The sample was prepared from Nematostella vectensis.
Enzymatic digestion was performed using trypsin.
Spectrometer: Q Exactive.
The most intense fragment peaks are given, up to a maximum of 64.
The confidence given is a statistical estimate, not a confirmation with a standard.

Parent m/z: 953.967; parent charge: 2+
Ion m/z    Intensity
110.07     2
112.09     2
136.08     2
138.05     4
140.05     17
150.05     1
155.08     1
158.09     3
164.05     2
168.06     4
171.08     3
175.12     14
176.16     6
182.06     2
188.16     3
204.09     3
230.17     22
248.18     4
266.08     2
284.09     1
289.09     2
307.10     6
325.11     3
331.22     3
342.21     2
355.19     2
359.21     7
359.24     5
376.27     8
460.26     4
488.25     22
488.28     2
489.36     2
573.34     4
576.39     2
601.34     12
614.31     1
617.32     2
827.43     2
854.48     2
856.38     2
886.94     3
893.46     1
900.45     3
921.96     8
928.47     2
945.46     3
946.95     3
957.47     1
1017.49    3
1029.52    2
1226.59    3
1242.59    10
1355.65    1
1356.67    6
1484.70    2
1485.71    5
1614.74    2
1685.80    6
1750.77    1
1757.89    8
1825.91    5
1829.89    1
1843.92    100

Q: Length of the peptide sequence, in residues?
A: Peptide length = 14 residues.

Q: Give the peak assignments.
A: 175.12 -> y1 +R, 359.24 -> y3 +AL, 488.28 -> y4 +E, 617.32 -> y5 +E, 359.21 -> b1 +(tmt)-E, 488.25 -> b2 +E, 601.34 -> b3 +L, 827.43 -> b5 +PE, 928.47 -> b6 +T, 1029.52 -> b7 +T, 158.09 -> y1-NH3, 342.21 -> y3-NH3, 1242.59 -> y11-CH4SO, 1355.65 -> b10-CH4SO, 331.22 -> a1, 460.26 -> a2, 573.34 -> a3, 921.96 -> p-CH4SO^2, 945.46 -> p-NH3^2, 112.09 -> imm. R-NH3, 230.17 -> intact tag

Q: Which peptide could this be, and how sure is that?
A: (tmt)-EELPETTNM(ox)EEALR
Estimated confidence: near certain, 99%